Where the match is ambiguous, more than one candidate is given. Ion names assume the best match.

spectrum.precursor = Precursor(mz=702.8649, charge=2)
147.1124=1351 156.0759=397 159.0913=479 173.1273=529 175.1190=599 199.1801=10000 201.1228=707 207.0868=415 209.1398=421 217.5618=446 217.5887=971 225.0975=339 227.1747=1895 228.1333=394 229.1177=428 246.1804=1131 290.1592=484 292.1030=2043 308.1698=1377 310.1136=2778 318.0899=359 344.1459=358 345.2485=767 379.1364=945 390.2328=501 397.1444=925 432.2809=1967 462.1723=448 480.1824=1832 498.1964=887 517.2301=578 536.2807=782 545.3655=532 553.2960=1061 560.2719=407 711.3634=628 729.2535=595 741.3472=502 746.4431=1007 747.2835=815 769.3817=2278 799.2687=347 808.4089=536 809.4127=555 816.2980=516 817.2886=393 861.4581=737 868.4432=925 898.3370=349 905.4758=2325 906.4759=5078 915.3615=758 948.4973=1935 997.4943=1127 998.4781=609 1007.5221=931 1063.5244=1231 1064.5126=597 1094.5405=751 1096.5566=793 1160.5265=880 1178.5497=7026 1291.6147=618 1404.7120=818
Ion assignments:
  147.1124 y1+
  246.1804 y2+
  345.2485 y3+
  432.2809 y4+
  545.3655 y5+
  746.4431 y7+
  861.4581 y8+
  948.4973 y9+
  1063.5244 y10+
  1178.5497 y11+
  227.1747 b2+
  199.1801 a2+
  1404.7120 prec+
  173.1273 int(LS-CO)
  201.1228 int(LS)
  228.1333 int(NL)
  229.1177 int(ID)
  318.0899 int(DDS)
  344.1459 int(IDD)
Proposed sequence: IIDDSDSNLSVVK (0.50) / ILDDSDSNLSVVK (0.50)
The I/L forms fit the peaks equally well.

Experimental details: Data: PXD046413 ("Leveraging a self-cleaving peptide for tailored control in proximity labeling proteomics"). This one is from Homo sapiens. Conditions of this sample: material: cells; extract: streptavidin pull-down of biotinylated proteins. The protease used was trypsin. Spectrometer: Q Exactive HF. Peaks come from MaxQuant's processed lists, in which most multiply charged fragments are given as 1+.